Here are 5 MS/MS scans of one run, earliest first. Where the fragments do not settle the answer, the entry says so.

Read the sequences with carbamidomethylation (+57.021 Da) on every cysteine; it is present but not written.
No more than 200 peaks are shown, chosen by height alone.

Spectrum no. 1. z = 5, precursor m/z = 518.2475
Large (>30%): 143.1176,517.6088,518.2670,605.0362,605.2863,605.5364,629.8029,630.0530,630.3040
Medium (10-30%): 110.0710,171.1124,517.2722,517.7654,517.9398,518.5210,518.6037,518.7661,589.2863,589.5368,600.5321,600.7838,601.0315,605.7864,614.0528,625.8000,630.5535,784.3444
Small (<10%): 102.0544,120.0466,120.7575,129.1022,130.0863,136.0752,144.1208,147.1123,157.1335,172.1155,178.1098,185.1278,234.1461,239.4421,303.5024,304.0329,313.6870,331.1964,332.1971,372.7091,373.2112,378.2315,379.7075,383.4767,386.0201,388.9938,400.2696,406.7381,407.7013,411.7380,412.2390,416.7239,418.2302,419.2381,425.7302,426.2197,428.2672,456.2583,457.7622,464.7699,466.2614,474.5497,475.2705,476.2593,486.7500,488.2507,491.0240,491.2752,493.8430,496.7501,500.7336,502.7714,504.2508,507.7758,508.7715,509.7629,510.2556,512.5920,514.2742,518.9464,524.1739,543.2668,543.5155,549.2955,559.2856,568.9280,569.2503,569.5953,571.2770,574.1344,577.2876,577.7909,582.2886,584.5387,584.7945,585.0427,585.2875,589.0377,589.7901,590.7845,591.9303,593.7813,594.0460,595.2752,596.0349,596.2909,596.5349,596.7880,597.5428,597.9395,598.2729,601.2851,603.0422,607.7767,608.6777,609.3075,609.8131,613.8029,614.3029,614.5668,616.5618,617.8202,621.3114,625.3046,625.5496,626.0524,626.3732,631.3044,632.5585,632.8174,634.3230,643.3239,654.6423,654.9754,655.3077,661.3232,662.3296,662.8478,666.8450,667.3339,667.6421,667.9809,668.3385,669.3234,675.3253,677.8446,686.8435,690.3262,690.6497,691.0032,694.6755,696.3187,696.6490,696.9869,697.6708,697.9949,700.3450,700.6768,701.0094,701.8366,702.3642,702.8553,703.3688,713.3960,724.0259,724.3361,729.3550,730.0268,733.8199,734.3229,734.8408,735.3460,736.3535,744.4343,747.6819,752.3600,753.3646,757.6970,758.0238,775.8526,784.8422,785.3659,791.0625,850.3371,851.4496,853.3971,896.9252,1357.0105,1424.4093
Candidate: AVGRLEAVSHTSDM[+15.9949]HRGYADSPSK [90%]
Mods: oxidation on M14; Formula: C107H171N35O38S; Measured neutral mass: 2586.201 Da
Matched peaks:
m/z 102.0544: Imm-E
m/z 110.0710: Imm-H
m/z 129.1022: y1-H2O
m/z 130.0863: y1-NH3
m/z 136.0752: Imm-Y
m/z 143.1176: a2
m/z 144.1208: a2 13C
m/z 147.1123: y1
m/z 171.1124: b2
m/z 172.1155: b2 13C
m/z 234.1461: y2
m/z 313.6870: b6++
m/z 331.1964: y3
m/z 332.1971: y3 13C
m/z 418.2302: y4
m/z 568.9280: y15+++
m/z 597.9395: y16+++
m/z 598.2729: y16+++ 13C
m/z 626.3732: b6
m/z 654.6423: y18+++
m/z 654.9754: y18+++ 13C
m/z 655.3077: y18+++ 13C2
m/z 662.3296: b13++
m/z 733.8199: y13++
m/z 734.3229: y13++ 13C
m/z 784.3444: y14++
m/z 784.8422: y14++ 13C
m/z 785.3659: b22+++

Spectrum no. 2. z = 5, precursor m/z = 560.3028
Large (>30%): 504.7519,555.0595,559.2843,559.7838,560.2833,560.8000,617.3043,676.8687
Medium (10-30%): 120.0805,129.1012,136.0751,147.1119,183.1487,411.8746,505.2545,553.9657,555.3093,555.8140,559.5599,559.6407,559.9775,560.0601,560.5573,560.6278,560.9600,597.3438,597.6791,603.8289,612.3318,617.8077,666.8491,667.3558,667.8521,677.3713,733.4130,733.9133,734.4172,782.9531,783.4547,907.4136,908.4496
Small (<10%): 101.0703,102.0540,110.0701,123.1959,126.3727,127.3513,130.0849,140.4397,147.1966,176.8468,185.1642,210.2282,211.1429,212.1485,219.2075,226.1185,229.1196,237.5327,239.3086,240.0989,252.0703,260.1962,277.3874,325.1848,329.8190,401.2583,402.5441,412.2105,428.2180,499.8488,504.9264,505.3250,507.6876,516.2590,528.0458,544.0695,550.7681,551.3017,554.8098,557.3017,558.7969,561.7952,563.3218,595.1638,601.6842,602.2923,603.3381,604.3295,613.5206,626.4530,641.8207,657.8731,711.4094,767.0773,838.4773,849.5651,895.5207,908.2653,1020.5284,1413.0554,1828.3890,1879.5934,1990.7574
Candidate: [+42.0106]-EGRRASHTAPQVLFSHREPPLELK [90%]
Mods: acetylation on the N-terminus; Formula: C123H197N39O36; Measured neutral mass: 2796.478 Da
Matched peaks:
m/z 101.0703: Imm-Q
m/z 102.0540: Imm-E
m/z 110.0701: Imm-H
m/z 120.0805: Imm-F
m/z 129.1012: y1-H2O
m/z 130.0849: y1-NH3
m/z 147.1119: y1
m/z 183.1487: internal PL-CO
m/z 211.1429: internal PL
m/z 226.1185: internal PQ
m/z 260.1962: y2
m/z 325.1848: internal PQV
m/z 411.8746: b11+++
m/z 412.2105: b11+++ 13C
m/z 504.7519: b9++
m/z 505.2545: b9++ 13C
m/z 551.3017: y9-NH3++
m/z 597.3438: y15+++
m/z 597.6791: y15+++ 13C
m/z 603.3381: y10++
m/z 612.3318: b5
m/z 617.3043: b11++
m/z 617.8077: b11++ 13C
m/z 666.8491: b12++
m/z 667.3558: b12++ 13C
m/z 667.8521: y11-H2O++
m/z 676.8687: y11++
m/z 677.3713: y11++ 13C
m/z 733.4130: y12++
m/z 733.9133: y12++ 13C
m/z 734.4172: y12++ 13C2
m/z 782.9531: y13++
m/z 783.4547: y13++ 13C
m/z 838.4773: y14-NH3++

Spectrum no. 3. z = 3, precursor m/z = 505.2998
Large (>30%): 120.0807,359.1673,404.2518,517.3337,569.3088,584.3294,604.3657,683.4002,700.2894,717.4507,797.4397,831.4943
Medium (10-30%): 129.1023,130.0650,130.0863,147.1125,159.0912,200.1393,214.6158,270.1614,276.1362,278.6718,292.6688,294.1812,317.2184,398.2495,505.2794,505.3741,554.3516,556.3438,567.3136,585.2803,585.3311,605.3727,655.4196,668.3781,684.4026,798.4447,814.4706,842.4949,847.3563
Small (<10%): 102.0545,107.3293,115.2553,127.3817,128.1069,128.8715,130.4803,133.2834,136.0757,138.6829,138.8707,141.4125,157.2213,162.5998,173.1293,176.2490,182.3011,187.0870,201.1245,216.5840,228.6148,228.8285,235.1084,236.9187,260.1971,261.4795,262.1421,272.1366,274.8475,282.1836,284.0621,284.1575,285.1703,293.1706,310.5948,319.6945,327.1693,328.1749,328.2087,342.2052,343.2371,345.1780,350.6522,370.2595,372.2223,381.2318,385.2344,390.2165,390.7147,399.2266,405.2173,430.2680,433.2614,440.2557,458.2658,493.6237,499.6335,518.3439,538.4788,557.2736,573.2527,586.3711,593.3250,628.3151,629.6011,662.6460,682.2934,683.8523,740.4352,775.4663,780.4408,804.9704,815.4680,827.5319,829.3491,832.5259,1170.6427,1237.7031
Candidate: QRIWVNISLSGIK [99%]
Mods: none; Formula: C69H116N20O18; Measured neutral mass: 1512.878 Da
Matched peaks:
m/z 129.1023: y1-H2O
m/z 130.0863: y1-NH3
m/z 147.1125: y1
m/z 159.0912: Imm-W
m/z 173.1293: internal IS-CO
m/z 201.1245: internal IS
m/z 260.1971: y2
m/z 284.1575: b4-NH3++
m/z 285.1703: b2
m/z 292.6688: b4++
m/z 293.1706: b4++ 13C
m/z 317.2184: y3
m/z 342.2052: b5++
m/z 345.1780: internal SLSG
m/z 370.2595: a3
m/z 390.2165: b6-H2O++
m/z 390.7147: b6-NH3++
m/z 398.2495: b3
m/z 399.2266: b6++
m/z 404.2518: y4
m/z 517.3337: y5
m/z 584.3294: b4
m/z 585.3311: b4 13C
m/z 604.3657: y6
m/z 605.3727: y6 13C
m/z 683.4002: b5
m/z 684.4026: b5 13C
m/z 717.4507: y7
m/z 797.4397: b6
m/z 798.4447: b6 13C
m/z 814.4706: y8-NH3
m/z 815.4680: y8-NH3 13C
m/z 831.4943: y8

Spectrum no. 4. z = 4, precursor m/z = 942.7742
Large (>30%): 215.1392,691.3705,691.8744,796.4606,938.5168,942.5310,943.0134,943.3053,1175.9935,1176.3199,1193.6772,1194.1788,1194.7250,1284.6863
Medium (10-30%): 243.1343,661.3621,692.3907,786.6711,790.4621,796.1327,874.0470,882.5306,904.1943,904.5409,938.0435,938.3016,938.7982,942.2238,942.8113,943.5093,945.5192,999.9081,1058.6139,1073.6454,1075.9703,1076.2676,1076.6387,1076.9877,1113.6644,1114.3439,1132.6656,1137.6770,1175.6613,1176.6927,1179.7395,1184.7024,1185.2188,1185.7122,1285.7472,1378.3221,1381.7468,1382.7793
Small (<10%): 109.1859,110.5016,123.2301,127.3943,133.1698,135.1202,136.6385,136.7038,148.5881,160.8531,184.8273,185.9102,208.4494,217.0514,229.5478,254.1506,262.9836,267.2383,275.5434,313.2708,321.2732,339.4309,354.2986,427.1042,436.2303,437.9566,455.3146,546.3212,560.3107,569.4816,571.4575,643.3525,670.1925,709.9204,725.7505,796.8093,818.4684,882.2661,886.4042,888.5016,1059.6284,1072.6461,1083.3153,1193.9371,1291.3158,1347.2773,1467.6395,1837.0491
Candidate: EIGELTQLKELHIQGNRLTVLPPELGNLDLTGQK with an M+1 precursor [60%]
Measured neutral mass: 3767.068 Da (M+1 peak)
Matched peaks:
m/z 215.1392: a2
m/z 243.1343: b2
m/z 436.2303: y8-NH3++
m/z 546.3212: y5
m/z 643.3525: y6-H2O
m/z 661.3621: y6
m/z 691.3705: y13++
m/z 691.8744: y13++ 13C
m/z 796.1327: b21+++
m/z 796.4606: b21+++ 13C
m/z 938.0435: parent-H2O++++
m/z 938.3016: parent-H2O++++ 13C
m/z 942.5310: parent++++
m/z 945.5192: y9
m/z 1175.6613: y32+++
m/z 1175.9935: y32+++ 13C
m/z 1176.3199: y32+++ 13C2
m/z 1193.6772: b21++
m/z 1194.1788: b21++ 13C
m/z 1284.6863: y12
m/z 1381.7468: y13

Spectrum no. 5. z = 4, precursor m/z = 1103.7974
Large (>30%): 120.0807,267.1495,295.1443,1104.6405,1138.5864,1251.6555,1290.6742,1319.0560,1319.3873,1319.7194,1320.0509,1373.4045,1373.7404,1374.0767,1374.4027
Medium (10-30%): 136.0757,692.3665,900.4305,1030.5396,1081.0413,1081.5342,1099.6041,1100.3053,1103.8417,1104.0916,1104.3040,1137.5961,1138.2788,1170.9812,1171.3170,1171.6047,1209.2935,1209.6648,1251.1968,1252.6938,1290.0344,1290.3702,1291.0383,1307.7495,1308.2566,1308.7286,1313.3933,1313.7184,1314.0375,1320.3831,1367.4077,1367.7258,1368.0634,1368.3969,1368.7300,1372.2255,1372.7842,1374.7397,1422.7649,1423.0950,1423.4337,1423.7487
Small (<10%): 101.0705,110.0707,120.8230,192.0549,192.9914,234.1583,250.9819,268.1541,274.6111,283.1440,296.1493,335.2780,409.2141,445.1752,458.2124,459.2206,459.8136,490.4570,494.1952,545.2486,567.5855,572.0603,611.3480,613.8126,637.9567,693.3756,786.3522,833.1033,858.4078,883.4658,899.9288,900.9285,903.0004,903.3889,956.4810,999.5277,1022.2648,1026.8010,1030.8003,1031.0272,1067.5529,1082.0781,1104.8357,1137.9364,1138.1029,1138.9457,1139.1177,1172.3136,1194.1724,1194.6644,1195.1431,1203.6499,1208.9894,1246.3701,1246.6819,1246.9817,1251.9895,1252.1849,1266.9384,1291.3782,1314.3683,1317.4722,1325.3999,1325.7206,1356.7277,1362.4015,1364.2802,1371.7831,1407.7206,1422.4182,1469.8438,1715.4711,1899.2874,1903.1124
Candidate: FFYSDQNVDSRDPVQLNLLYVQARDDILNGSHPVSFDK [60%]
Measured neutral mass: 4411.160 Da
Matched peaks:
m/z 110.0707: Imm-H
m/z 120.0807: Imm-F
m/z 136.0757: Imm-Y
m/z 267.1495: a2
m/z 268.1541: a2 13C
m/z 295.1443: b2
m/z 296.1493: b2 13C
m/z 409.2141: y3
m/z 445.1752: internal SDQN
m/z 458.2124: b3
m/z 494.1952: internal YSDQ
m/z 545.2486: b4
m/z 692.3665: y6
m/z 693.3756: y6 13C
m/z 786.3522: b13++
m/z 899.9288: b15++
m/z 900.4305: b15++ 13C
m/z 900.9285: b15++ 13C2
m/z 999.5277: y18++
m/z 1081.0413: y19++
m/z 1081.5342: y19++ 13C
m/z 1099.6041: y29+++
m/z 1137.5961: y20++
m/z 1138.1029: y20++ 13C
m/z 1251.6555: y33+++
m/z 1251.9895: y33+++ 13C

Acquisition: Species sampled: Homo sapiens. enzyme=trypsin. The peptide ions were fragmented by HCD.